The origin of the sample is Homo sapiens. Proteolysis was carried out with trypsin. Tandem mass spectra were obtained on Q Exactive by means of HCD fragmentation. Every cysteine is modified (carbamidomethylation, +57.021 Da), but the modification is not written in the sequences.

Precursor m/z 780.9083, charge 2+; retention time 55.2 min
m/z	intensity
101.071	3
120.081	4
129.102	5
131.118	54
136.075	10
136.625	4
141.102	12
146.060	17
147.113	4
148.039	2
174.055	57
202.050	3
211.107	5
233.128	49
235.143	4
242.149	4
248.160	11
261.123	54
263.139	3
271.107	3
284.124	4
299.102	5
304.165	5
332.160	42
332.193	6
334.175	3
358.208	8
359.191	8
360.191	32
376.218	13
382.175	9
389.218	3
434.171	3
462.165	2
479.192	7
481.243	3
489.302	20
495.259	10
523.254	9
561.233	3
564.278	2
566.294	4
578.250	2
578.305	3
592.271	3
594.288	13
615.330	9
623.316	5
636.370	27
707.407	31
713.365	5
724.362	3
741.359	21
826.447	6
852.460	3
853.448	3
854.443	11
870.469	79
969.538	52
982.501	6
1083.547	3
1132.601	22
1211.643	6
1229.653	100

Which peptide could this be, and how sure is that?
1. IW[Dioxidation]PYVYAFLQTK 90%

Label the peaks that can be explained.
1229.653	y10
870.469	y7
261.123	internal PY
969.538	y8
233.128	internal PY-CO
332.160	b2
360.191	internal PYV
707.407	y6
636.370	y5
1132.601	y9
741.359	internal PYVYAF
489.302	y4
594.288	internal PYVYA
376.218	y3
248.160	y2
495.259	internal YAFL
136.075	immonium Y
615.330	y10^2
523.254	internal PYVY
382.175	internal YAF
359.191	y3-NH3
358.208	y3-H2O
479.192	internal W[Dioxidation]PY
1211.643	y10-H2O
332.193	internal AFL
304.165	a2
129.102	y1-H2O
147.113	y1
235.143	internal YV-CO
120.081	immonium F
242.149	internal LQ
389.218	internal FLQ
724.362	y11^2
334.175	internal VYA
852.460	y7-H2O
101.071	immonium Q
263.139	internal YV
592.271	b4
853.448	y7-NH3
481.243	internal VYAF
564.278	a4

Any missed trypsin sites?
No site was missed.

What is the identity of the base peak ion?
The peak at m/z 1229.653 is y10: the last 10 residues (PYVYAFLQTK), charge 1+.

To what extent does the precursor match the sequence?
Against the calculated m/z of 780.9085, the error is -0.2 ppm.